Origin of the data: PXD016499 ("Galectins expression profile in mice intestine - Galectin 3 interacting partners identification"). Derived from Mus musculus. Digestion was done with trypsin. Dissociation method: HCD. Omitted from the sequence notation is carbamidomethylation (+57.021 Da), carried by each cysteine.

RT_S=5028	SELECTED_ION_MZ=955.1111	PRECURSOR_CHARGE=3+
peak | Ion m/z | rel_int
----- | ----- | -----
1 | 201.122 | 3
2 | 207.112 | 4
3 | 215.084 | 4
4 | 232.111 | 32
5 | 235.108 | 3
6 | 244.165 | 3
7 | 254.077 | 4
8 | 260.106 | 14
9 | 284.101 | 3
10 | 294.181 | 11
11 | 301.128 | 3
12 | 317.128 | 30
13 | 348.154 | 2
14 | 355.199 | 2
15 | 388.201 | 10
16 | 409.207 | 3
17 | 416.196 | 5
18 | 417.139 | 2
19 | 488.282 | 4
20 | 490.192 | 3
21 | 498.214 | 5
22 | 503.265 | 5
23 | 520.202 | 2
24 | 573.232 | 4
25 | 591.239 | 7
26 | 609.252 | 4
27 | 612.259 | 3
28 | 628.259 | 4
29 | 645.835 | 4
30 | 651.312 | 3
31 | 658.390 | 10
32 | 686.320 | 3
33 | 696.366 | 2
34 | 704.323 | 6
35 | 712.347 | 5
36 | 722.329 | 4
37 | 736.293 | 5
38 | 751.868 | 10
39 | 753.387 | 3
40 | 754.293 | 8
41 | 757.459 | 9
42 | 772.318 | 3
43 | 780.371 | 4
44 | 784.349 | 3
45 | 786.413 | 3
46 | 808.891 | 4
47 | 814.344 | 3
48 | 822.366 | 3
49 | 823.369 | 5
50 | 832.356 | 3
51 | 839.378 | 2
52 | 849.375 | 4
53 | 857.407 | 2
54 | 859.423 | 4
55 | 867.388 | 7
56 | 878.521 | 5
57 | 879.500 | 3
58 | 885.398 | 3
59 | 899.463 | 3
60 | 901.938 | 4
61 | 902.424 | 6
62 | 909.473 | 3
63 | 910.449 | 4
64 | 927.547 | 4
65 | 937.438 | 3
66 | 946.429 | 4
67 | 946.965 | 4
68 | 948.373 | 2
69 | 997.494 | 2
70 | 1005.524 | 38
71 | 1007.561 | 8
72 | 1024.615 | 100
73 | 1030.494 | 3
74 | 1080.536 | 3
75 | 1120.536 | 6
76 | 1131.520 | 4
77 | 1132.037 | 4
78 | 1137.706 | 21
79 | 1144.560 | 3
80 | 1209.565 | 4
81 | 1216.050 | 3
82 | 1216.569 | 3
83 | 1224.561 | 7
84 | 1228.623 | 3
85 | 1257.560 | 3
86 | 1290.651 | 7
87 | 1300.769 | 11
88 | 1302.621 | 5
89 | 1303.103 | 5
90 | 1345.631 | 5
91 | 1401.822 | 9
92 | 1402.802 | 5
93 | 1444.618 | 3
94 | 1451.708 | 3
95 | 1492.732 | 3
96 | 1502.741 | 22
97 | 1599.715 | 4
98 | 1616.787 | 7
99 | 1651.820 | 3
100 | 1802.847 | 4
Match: CVGVGESDGSIWNPDGIDPKELEDFK
P(correct): 99%
Explained intensity: 38%
Neutral mass: 2862.311 Da
Peak assignments: 232.11 (a2), 260.11 (b2), 294.18 (y2), 317.13 (b3), 355.20 (internal-PKE), 388.20 (a4), 409.21 (y3), 416.20 (b4), 503.27 (y8²⁺), 645.84 (y11²⁺), 712.35 (internal-PKELED), 751.87 (y13²⁺), 780.37 (y6), 808.89 (y14²⁺), 901.94 (y15²⁺), 948.37 (b10), 1005.52 (y8), 1030.49 (y18²⁺), 1120.54 (y9), 1131.52 (y20²⁺), 1216.05 (y22-NH3²⁺), 1224.56 (y22²⁺), 1290.65 (y11), 1302.62 (y24²⁺), 1502.74 (y13), 1616.79 (y14), 1802.85 (y15)
Probably mixed in: AYDGTTYLPGIVGLNNIK, charge 2, m/z 955.01; its peaks: 235.11 (b2), 488.28 (y4), 609.25 (b6), 658.39 (y6), 757.46 (y7), 772.32 (b7), 885.40 (b8), 1024.62 (y10)